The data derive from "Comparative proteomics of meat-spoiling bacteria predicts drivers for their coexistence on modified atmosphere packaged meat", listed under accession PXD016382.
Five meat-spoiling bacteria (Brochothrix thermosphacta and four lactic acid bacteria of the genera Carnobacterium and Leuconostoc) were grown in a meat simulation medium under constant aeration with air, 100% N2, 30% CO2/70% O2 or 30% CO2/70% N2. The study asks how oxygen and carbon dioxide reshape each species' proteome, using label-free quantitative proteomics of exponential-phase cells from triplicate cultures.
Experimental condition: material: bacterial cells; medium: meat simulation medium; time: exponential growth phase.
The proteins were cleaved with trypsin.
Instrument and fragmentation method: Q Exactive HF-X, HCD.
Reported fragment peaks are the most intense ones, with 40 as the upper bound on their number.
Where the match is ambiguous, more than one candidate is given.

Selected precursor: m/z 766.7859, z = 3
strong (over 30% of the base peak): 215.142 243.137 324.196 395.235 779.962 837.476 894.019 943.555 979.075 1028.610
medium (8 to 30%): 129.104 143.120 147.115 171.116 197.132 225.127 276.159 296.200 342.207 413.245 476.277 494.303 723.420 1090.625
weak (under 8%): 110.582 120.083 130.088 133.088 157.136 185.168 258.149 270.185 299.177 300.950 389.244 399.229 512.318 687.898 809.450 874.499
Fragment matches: 120.08 -> F immonium, 129.10 -> y1-H2O, 130.09 -> y1-NH3, 143.12 -> int VA-CO, 147.12 -> y1, 171.12 -> int VA, 215.14 -> a2, 225.13 -> b2-H2O, 243.14 -> b2, 258.15 -> y2-H2O, 270.19 -> int VAV, 276.16 -> y2, 324.20 -> b3-H2O, 342.21 -> b3, 389.24 -> y3, 395.24 -> b4-H2O, 399.23 -> int AVLD, 413.25 -> b4, 476.28 -> y4, 494.30 -> b5-H2O, 512.32 -> b5, 687.90 -> y12(2+), 723.42 -> y13(2+), 779.96 -> y14(2+), 809.45 -> y7, 837.48 -> y15(2+), 894.02 -> y16(2+), 943.56 -> y17(2+), 979.08 -> y18(2+), 1028.61 -> y19(2+), 1090.63 -> y10
Suggested sequence: ELVAVLDLAQRPALSFVSLEK
Est. probability: 99%
Elemental formula: C105H176N26O31
Error: +15.8 ppm
Bonds covered: 14 of 20
Source protein: 2-succinylbenzoate--CoA ligase (menE, A0A291KHQ6)
Residues: 109-129
Species: Brochothrix thermosphacta
Neutral mass: 2297.336 Da
Order not fixed by the main ion series: E1-L2, Q10-R11, P12-L14, S15-V17